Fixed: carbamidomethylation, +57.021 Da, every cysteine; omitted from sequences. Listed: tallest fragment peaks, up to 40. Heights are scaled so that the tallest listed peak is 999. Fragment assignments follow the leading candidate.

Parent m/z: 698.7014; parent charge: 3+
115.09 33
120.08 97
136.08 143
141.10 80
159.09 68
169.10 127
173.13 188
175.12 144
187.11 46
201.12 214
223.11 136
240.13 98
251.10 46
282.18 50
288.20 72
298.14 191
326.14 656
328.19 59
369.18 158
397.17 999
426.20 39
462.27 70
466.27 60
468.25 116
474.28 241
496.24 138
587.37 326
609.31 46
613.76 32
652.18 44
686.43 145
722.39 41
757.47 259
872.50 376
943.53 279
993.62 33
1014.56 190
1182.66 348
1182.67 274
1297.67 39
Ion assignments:
397.17,b4
326.14,b3
872.50,y7
1182.66,y11
587.37,y4
943.53,y8
757.47,y6
474.28,y3
201.12,int(SL)
298.14,a3
1014.56,y9
173.13,int(SL-CO)
369.18,a4
686.43,y5
175.12,y1
496.24,b5
169.10,int(PA)
468.25,a5
240.13,int(PAA)
141.10,int(PA-CO)
288.20,y2
159.09,immonium W
187.11,int(VS)
426.20,int(PAAAD)
1297.67,y12
Sequences that fit:
1) [Gln->pyro-Glu]-QDVAVSLTDPAAADAVLWLR (confident, 99%)
Modifications: cyclisation to pyroglutamate on the N-terminus
Chemical formula: C94H148N24O30
Monoisotopic mass: 2093.0793 Da
Bond coverage: 14 of 19
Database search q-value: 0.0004
Protein: Uncharacterized protein (Tb10.61.3130, Q388M0)
Protein's organism: Trypanosoma brucei

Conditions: Sample source (organism): Trypanosoma brucei. Conditions of this sample: material: cells; time: bloodstream form. Proteins were proteolysed with trypsin. The spectra were recorded on Q Exactive. Processing: isotope clusters collapsed and converted to charge 1; other peaks left as measured.